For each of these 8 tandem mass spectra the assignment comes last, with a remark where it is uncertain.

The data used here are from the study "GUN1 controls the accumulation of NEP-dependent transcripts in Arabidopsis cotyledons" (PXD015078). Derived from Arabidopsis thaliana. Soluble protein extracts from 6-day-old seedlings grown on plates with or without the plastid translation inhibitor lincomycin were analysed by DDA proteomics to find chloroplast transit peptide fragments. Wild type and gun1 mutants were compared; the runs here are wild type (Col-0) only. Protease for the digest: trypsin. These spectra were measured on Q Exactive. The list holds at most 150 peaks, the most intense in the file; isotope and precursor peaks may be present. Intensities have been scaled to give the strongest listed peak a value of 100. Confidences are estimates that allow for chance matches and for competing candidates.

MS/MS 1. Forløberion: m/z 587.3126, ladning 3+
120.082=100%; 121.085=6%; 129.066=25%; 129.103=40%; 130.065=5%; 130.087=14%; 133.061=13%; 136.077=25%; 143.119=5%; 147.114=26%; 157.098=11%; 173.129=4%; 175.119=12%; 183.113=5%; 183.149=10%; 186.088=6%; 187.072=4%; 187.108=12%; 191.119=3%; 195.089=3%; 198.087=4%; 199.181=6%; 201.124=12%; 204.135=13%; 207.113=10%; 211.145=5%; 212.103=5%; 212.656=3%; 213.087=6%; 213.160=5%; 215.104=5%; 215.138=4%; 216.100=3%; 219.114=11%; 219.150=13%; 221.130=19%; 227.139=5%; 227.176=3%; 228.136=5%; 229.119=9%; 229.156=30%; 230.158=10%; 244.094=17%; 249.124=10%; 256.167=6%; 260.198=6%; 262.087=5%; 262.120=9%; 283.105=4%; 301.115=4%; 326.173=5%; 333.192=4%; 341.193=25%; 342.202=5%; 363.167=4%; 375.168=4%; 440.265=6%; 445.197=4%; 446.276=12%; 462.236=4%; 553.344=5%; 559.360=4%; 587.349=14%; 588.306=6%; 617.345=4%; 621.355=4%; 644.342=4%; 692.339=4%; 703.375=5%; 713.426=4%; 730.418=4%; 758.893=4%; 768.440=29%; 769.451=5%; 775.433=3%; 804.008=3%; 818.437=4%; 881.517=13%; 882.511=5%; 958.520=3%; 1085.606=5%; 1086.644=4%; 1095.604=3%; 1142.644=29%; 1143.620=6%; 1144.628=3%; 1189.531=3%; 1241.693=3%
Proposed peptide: GAGDAFVGGFLSQLVHGK
P(correct): 99%
Modifications: none | Precursor error: +6.0 ppm | Cleavage: one end was not made by the enzyme | Order not fixed by the main ion series: G1-A2, A5-F6, G9-F10, S12-Q13
Fragment annotation: 120.082 F immonium, 129.103 y1-H2O, 768.440 y7, 1142.644 y11, 147.114 y1, 341.193 y3, 129.066 b2, 244.094 internal AGD, 130.087 y1-NH3, 204.135 y2, 881.517 y8, 187.108 y2-NH3, 201.124 internal LS, 157.098 internal VG, 219.114 internal AF, 262.120 internal GGF, 121.085 F immonium isotope, 186.088 b3, 440.265 y4, 213.160 internal LV, 1085.606 y10, 183.113 internal LS-H2O, 553.344 y5, 187.072 internal DA, 198.087 internal SQ-H2O, 301.115 b4, 173.129 internal LS-CO, 730.418 y14^2, 283.105 b4-H2O, 621.355 y12^2, 1241.693 y12, 195.089 internal HG, 191.119 internal AF-CO, 216.100 internal SQ

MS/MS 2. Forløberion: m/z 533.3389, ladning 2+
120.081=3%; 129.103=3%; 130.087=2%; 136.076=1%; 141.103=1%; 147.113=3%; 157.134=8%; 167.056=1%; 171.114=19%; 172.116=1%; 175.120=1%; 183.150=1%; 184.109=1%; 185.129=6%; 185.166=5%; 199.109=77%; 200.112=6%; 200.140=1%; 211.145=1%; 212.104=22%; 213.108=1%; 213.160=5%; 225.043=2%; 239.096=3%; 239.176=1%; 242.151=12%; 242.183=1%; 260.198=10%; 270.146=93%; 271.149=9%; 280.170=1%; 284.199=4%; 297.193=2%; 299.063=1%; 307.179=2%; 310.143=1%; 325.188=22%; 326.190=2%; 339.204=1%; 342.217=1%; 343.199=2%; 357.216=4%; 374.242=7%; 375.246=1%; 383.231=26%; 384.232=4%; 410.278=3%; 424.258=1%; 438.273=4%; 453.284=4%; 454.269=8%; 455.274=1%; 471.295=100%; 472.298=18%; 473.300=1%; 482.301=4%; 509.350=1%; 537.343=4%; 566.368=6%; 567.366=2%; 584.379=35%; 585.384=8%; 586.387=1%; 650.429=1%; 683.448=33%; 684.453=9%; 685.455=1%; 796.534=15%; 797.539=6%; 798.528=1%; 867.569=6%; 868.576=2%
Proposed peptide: [+27.9949]-AVALVLPNLK
P(correct): 90%
Modifications: formylation on the N-terminus | Precursor error: +3.6 ppm | Order not fixed by the main ion series: A1-V2
Fragment annotation: 471.295 y4, 270.146 b3, 199.109 b2, 584.379 y5, 683.448 y6, 383.231 b4, 212.104 internal PN, 325.188 internal LPN, 171.114 a2, 472.298 y4 isotope, 796.534 y7, 242.151 a3, 260.198 y2, 684.453 y6 isotope, 271.149 b3 isotope, 157.134 internal AL-CO, 454.269 y4-NH3, 585.384 y5 isotope, 374.242 y3, 185.129 internal AL, 867.569 y8, 797.539 y7 isotope, 200.112 b2 isotope, 185.166 internal LV-CO, 213.160 internal LV, 453.284 y4-H2O, 384.232 b4 isotope, 438.273 internal LPNL, 482.301 b5, 284.199 internal VAL, 357.216 y3-NH3, 129.103 y1-H2O, 147.113 y1, 326.190 internal LPN isotope, 130.087 y1-NH3, 868.576 y8 isotope, 211.145 internal LP, 184.109 internal PN-CO, 473.300 y4 2nd isotope, 455.274 y4-NH3 isotope, 213.108 internal PN isotope, 183.150 internal LP-CO, 685.455 y6 2nd isotope, 172.116 a2 isotope, 375.246 y3 isotope, 586.387 y5 2nd isotope, 424.258 internal VLPN

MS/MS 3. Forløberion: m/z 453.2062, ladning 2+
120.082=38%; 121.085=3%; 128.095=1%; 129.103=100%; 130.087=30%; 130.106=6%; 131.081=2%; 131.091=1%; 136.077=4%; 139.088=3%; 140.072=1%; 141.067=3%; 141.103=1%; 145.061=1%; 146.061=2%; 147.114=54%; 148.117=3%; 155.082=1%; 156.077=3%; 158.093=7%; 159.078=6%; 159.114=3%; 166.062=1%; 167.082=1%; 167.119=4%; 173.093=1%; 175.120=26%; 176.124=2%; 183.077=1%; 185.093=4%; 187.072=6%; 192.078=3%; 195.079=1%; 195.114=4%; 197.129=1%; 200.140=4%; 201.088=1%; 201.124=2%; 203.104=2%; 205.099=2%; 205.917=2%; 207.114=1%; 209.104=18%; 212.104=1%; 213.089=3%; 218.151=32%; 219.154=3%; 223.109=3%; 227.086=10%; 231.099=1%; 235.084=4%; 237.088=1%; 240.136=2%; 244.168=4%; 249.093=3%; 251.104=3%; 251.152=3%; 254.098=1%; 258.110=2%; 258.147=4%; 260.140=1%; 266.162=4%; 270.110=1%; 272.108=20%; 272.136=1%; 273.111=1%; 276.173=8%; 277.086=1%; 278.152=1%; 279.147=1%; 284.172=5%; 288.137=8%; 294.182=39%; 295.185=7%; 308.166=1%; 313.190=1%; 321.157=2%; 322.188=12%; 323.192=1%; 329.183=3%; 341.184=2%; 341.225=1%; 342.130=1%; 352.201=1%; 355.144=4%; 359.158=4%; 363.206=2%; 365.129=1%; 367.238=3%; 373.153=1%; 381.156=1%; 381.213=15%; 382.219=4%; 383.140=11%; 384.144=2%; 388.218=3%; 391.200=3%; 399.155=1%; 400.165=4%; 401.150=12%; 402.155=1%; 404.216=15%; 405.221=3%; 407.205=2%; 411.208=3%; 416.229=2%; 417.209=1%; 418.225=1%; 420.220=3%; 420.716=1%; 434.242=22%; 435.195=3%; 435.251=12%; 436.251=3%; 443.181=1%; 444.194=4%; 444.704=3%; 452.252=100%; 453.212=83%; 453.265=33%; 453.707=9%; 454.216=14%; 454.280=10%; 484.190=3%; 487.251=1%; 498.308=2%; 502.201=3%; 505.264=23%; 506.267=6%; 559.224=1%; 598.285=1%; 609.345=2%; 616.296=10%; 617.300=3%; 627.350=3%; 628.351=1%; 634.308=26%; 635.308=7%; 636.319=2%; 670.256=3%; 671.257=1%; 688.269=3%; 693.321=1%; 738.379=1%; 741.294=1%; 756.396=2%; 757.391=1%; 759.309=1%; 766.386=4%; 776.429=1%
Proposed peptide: C[+39.9949]KETGEAK
P(correct): 65%
Runners-up: something else (35%)
Fragment annotation: 129.103 y1-H2O, 147.114 y1, 218.151 y2, 130.087 y1-NH3, 634.308 y6, 505.264 y5, 272.108 b2, 404.216 y4, 401.150 b3, 383.140 b3-H2O, 616.296 y6-H2O, 635.308 y6 isotope, 506.267 y5 isotope, 130.106 y1-H2O isotope, 200.140 y2-H2O, 359.158 internal TGEA, 502.201 b4, 688.269 b6, 148.117 y1 isotope, 219.154 y2 isotope, 617.300 y6-H2O isotope, 329.183 y3-H2O, 670.256 b6-H2O, 484.190 b4-H2O, 405.221 y4 isotope, 258.110 internal GEA, 384.144 b3-H2O isotope, 201.124 y2-NH3, 759.309 b7, 254.098 b2-H2O, 373.153 a3, 273.111 b2 isotope, 741.294 b7-H2O, 487.251 y5-H2O, 131.091 y1-NH3 isotope, 559.224 b5, 671.257 b6-H2O isotope, 402.155 b3 isotope

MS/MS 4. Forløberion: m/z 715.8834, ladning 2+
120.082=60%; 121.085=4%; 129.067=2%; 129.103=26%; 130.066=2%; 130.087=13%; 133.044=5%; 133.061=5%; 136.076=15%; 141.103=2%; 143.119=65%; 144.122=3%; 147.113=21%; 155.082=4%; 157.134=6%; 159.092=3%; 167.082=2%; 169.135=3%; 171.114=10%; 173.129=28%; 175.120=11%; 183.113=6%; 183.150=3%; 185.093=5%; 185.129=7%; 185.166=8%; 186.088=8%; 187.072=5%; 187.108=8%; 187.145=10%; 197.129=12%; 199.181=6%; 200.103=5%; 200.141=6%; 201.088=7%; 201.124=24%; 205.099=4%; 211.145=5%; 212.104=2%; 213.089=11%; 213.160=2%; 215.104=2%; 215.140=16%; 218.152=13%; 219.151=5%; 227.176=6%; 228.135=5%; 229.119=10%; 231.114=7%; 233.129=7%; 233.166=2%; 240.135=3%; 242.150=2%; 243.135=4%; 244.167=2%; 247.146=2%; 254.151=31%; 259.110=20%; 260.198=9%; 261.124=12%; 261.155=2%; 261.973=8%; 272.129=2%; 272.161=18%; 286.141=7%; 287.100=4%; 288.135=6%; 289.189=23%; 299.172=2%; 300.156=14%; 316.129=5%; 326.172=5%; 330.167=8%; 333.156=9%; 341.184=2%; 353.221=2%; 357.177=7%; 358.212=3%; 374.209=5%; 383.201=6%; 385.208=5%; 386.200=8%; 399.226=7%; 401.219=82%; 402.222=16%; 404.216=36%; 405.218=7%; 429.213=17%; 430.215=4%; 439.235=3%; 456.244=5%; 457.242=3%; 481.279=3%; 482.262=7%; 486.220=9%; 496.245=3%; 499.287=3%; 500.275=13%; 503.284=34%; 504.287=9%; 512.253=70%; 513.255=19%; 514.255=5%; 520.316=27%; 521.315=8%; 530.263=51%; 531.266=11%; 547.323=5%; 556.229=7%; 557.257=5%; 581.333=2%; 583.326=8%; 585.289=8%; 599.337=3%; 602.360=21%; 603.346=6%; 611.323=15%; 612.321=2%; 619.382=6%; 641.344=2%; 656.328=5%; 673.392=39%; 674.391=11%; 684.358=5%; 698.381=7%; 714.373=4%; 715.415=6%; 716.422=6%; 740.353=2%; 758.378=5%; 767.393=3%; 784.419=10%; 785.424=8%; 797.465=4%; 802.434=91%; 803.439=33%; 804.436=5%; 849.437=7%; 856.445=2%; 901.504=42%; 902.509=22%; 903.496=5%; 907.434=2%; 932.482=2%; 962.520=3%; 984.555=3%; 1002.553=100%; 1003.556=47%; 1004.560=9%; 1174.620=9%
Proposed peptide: [-18.0106]-EFGITVEAVVDAAK
P(correct): 75%
Runners-up: something else (25%)
Fragment annotation: 1002.553 y10, 802.434 y8, 401.219 a4, 512.253 b5-H2O, 143.119 internal GI-CO, 120.082 F immonium, 530.263 b5, 1003.556 y10 isotope, 901.504 y9, 673.392 y7, 404.216 y4, 503.284 y5, 803.439 y8 isotope, 129.103 y1-H2O, 201.124 y2-NH3, 289.189 y3, 902.509 y9 isotope, 602.360 y6, 147.113 y1, 259.110 b2, 513.255 b5-H2O isotope, 272.161 y3-NH3, 429.213 b4, 215.140 internal IT, 402.222 a4 isotope, 611.323 b6-H2O, 300.156 internal VEA, 218.152 y2, 130.087 y1-NH3, 197.129 internal IT-H2O, 674.391 y7 isotope, 531.266 b5 isotope, 171.114 internal GI, 187.145 internal IT-CO, 784.419 y8-H2O, 229.119 internal VE, 1004.560 y10 2nd isotope, 504.287 y5 isotope, 187.108 internal VD-CO, 386.200 y4-H2O, 785.424 y8-H2O isotope, 330.167 internal TVE, 399.226 internal VEAV, 405.218 y4 isotope, 231.114 a2, 357.177 internal VDAA, 201.088 internal EA, 286.141 internal VDA, 200.141 y2-H2O, 288.135 a3, 385.208 internal AVVD, 187.072 internal DA, 316.129 b3, 804.436 y8 2nd isotope, 514.255 b5-H2O 2nd isotope, 758.378 b7, 430.215 b4 isotope, 121.085 F immonium isotope, 205.099 internal FG, 144.122 internal GI-CO isotope, 984.555 y10-H2O, 612.321 b6-H2O isotope, 215.104 internal VD

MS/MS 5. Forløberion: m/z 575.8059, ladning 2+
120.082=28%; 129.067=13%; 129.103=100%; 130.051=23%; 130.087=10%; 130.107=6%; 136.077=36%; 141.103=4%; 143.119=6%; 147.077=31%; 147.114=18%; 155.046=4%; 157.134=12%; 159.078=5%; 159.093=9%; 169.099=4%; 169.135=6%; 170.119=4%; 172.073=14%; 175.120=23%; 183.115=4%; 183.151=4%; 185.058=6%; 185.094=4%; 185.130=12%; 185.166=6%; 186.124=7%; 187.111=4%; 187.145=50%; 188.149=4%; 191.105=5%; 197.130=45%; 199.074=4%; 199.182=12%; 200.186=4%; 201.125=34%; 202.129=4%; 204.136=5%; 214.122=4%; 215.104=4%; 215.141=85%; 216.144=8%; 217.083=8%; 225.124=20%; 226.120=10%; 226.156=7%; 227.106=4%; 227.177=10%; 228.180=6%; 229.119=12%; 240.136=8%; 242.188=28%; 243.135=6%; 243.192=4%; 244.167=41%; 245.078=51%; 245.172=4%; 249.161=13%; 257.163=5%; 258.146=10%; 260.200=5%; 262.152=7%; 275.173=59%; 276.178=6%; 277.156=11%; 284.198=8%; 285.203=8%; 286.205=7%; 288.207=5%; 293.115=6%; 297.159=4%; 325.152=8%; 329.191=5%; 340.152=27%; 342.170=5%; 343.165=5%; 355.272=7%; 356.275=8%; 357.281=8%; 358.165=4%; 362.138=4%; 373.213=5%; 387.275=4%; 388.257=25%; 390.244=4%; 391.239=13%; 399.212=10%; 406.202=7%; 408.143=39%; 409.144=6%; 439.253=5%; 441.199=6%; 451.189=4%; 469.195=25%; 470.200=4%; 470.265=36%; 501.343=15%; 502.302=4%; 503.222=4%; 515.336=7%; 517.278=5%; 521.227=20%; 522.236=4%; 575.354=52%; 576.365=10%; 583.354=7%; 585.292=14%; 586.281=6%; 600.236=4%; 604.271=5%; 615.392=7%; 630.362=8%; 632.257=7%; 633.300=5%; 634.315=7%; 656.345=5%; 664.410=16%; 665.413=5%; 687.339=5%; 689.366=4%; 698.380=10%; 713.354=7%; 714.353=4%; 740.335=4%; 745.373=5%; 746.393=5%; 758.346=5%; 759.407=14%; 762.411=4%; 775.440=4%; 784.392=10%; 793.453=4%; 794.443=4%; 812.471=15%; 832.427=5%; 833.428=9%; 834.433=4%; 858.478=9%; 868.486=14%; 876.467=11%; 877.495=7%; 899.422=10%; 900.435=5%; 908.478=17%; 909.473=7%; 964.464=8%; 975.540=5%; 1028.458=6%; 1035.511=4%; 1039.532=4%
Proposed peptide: EIDEYLLKQ
P(correct): 99%
Modifications: none | Precursor error: +4.8 ppm | Cleavage: one end was not made by the enzyme | Order not fixed by the main ion series: E1-I2
Fragment annotation: 215.141 a2, 275.173 y2, 408.143 internal DEY, 136.077 Y immonium, 147.077 y1, 340.152 b3-H2O, 469.195 b4-H2O, 388.257 y3, 130.051 y1-NH3, 521.227 internal IDEY, 225.124 b2-H2O, 908.478 y7, 664.410 y5, 501.343 y4, 129.067 y1-H2O, 258.146 y2-NH3, 216.144 a2 isotope, 355.272 internal LLK, 632.257 b5-H2O, 406.202 internal EYL, 276.178 y2 isotope, 243.135 b2, 409.144 internal DEY isotope, 665.413 y5 isotope, 257.163 y2-H2O, 358.165 b3, 390.244 internal YLL, 793.453 y6, 470.200 b4-H2O isotope, 775.440 y6-H2O

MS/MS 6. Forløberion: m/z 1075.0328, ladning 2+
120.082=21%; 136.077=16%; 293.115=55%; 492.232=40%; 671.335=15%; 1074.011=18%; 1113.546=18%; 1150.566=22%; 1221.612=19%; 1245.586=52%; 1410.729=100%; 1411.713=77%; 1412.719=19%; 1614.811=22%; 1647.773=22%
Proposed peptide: YEIQGFPTVFLFVDGEMR isolated at M+1
P(correct): 90%
Modifications: none | Organism: Arabidopsis thaliana | Order not fixed by the main ion series: Y1-E2, I3-Q4, G5-F6, P7-V9, F10-D14, G15-R18
Fragment annotation: 1410.729 y12, 293.115 b2, 492.232 y4, 1614.811 y14, 120.082 F immonium, 1113.546 y9, 136.077 Y immonium

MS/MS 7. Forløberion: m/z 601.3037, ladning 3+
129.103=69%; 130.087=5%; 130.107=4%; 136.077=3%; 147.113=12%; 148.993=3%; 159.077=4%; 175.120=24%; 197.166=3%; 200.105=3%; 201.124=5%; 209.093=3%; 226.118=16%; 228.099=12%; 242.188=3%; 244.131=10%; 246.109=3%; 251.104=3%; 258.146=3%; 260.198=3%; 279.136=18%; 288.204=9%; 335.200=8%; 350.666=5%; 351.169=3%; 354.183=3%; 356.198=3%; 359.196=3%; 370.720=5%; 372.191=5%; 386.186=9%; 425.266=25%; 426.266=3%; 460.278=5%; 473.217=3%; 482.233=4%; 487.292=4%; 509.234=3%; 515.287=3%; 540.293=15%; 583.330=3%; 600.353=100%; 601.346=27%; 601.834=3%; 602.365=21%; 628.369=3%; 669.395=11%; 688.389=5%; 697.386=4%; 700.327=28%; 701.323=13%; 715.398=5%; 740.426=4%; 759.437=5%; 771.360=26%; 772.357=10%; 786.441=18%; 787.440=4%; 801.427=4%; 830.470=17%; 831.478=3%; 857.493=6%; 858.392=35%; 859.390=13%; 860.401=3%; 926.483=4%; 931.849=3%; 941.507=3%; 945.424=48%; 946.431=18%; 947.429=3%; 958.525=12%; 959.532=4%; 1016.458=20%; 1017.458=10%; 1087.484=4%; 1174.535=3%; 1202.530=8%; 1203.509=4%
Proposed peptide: KLS[+27.9949]SALSAASSAC[+57.0215]DHIR
P(correct): 45%
Runners-up: KLSS[+27.9949]ALSAASSAC[+57.0215]DHIR (45%); something else (10%)
The site of the modification is ambiguous.
Fragment annotation under the best match: 945.424 y8, 858.392 y7, 700.327 y5, 771.360 y6, 425.266 y3, 175.120 y1, 1016.458 y9, 786.441 b8, 946.431 y8 isotope, 540.293 y4, 859.390 y7 isotope, 228.099 internal ASS-H2O, 772.357 y6 isotope, 1017.458 y9 isotope, 288.204 y2, 386.186 y6^2, 201.124 internal LS, 715.398 b7, 350.666 y5^2, 787.440 b8 isotope, 159.077 internal SA, 697.386 b7-H2O, 487.292 a5, 515.287 b5, 947.429 y8 2nd isotope, 473.217 y8^2, 1174.535 y11, 351.169 y5^2 isotope, 359.196 internal SALS, 426.266 y3 isotope, 860.401 y7 2nd isotope, 628.369 b6, 246.109 internal ASS, 242.188 b2, 258.146 b5^2

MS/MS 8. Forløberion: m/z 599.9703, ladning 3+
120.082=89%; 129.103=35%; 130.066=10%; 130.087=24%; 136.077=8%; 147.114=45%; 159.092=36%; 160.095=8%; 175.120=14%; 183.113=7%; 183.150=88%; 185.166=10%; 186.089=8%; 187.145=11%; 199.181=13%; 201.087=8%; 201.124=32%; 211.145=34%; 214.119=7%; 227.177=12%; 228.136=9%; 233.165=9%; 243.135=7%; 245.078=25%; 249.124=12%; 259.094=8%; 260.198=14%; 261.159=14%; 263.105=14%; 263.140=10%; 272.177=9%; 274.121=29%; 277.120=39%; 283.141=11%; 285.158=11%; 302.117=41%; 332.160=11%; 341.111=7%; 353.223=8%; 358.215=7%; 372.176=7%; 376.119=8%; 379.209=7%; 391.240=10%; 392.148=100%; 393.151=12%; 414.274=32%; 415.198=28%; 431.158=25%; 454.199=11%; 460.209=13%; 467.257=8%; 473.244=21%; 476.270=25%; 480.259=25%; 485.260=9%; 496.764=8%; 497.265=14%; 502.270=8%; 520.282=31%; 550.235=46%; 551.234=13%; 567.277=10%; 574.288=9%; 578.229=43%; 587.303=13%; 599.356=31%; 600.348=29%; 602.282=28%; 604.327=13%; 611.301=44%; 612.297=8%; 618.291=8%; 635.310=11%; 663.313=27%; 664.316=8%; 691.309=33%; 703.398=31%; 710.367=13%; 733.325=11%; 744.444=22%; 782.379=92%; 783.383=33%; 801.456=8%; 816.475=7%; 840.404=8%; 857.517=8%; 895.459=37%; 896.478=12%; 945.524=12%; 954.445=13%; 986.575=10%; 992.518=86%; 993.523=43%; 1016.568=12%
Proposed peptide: FEDWIIPIFDEMLK isolated at M+2
P(correct): 90%
Modifications: none | Order not fixed by the main ion series: F1-E2
Fragment annotation: 392.148 b3, 782.379 y6, 120.082 F immonium, 992.518 y8, 550.235 a4, 147.114 y1, 578.229 b4, 993.523 y8 isotope, 277.120 b2, 895.459 y7, 159.092 W immonium, 129.103 y1-H2O, 783.383 y6 isotope, 691.309 b5, 520.282 y4, 602.282 internal PIFDE, 415.198 internal DWI, 663.313 a5, 431.158 internal EDW, 130.087 y1-NH3, 473.244 internal PIFD, 260.198 y2, 497.265 y8^2 isotope, 551.234 a4 isotope, 393.151 b3 isotope, 249.124 a2, 635.310 y5, 733.325 internal PIFDEM, 391.240 y3, 664.316 a5 isotope, 496.764 y8^2, 502.270 y4-H2O, 618.291 y5-NH3, 376.119 internal DEM, 160.095 W immonium isotope, 358.215 internal PIF